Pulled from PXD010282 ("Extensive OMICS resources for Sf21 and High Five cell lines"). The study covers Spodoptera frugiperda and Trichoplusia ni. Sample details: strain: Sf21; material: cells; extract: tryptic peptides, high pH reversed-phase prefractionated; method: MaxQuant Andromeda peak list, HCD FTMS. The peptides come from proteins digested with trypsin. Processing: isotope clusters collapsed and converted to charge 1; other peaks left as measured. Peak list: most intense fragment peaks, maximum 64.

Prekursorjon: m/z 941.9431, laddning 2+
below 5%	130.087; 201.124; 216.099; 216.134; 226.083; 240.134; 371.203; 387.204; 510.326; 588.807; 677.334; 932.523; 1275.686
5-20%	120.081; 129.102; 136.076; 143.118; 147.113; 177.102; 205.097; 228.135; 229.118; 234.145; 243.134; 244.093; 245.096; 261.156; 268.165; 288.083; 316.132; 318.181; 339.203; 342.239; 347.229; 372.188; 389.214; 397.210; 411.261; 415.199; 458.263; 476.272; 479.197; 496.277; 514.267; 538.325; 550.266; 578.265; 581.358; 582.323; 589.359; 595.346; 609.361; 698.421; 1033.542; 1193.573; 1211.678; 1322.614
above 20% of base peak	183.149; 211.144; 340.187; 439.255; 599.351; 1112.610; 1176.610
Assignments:
y1 +K: 147.113
y2 +S: 234.145
y3 +L: 347.229
y4 +E: 476.272
y5 +I: 589.359
y9: 1033.542
y10 +C(cam): 1193.573
y11 +E: 1322.614
b2 +GF: 205.097
b3 +L: 318.181
y1-H2O: 129.102
y1-NH3: 130.087
y2-H2O: 216.134
y4-H2O: 458.263
b4-NH3: 415.199
a2: 177.102
immonium F: 120.081
Rank 1: GFLNEEC(cam)DDTIIELSK 0.99
Molecular formula: C80H127N19O31S
Error: +2.7 ppm
Order not shown by the fragments: G1-F2, N4-E5, D8-I11